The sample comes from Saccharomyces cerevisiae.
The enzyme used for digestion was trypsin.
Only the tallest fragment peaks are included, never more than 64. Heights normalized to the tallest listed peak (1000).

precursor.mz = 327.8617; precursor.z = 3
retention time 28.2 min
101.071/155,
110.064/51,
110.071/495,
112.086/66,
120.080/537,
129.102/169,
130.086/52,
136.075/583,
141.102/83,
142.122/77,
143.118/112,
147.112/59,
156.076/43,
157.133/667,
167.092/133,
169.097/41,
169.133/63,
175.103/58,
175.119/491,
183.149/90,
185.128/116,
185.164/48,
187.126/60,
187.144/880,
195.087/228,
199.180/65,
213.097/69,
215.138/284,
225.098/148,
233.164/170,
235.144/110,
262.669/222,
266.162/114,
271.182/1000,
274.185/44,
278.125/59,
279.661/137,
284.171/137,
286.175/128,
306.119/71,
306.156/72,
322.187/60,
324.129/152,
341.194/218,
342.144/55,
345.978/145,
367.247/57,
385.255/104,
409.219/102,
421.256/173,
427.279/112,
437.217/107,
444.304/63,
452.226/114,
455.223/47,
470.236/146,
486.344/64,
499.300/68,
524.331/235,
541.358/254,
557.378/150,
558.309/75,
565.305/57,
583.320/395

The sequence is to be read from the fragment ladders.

The precursor, m/z 327.8617 with charge state 3+, has neutral mass 980.563 Da.

y ladder from the C-terminus, baseline water + proton = 19.018:
y1 147.112: +128.094 = K
y2 284.171: +137.059 = H
y3 341.194: +57.023 = G
y4 470.236: +129.042 = E
y5 583.320: +113.084 = L/I
Difference between MH+ and the last y ion: 398.25 = a gap that this step does not resolve

b ladder (N-terminus first), start = proton (1.007):
b2 215.138: +214.131 = a gap that may be L/I + T (this step gives no order)
b3 286.175: +71.037 = A

Between the cleavages of b 286.175 and y 583.320, by the precursor mass: 113.08 = L/I

So far the sequence reads {214.131}ALLEGHK, with masses in place of the unread parts. L = Leu or Ile.

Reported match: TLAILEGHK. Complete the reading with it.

214.131 Da is TL, whose residues add up to 214.132.
Total: 980.565 Da calculated, 980.563 Da from the precursor.

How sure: 99%
Ions assigned:
m/z 110.071: H immonium
m/z 129.102: y1-18
m/z 130.086: y1-17
m/z 147.112: y1
m/z 187.144: a2
m/z 215.138: b2
m/z 266.162: y2-18
m/z 284.171: y2
m/z 286.175: b3
m/z 306.119: EGH-18 internal
m/z 322.187: parent-17(3+)
m/z 324.129: EGH internal
m/z 341.194: y3
m/z 437.217: LEGH internal
m/z 452.226: y4-18
m/z 470.236: y4
m/z 565.305: y5-18
m/z 583.320: y5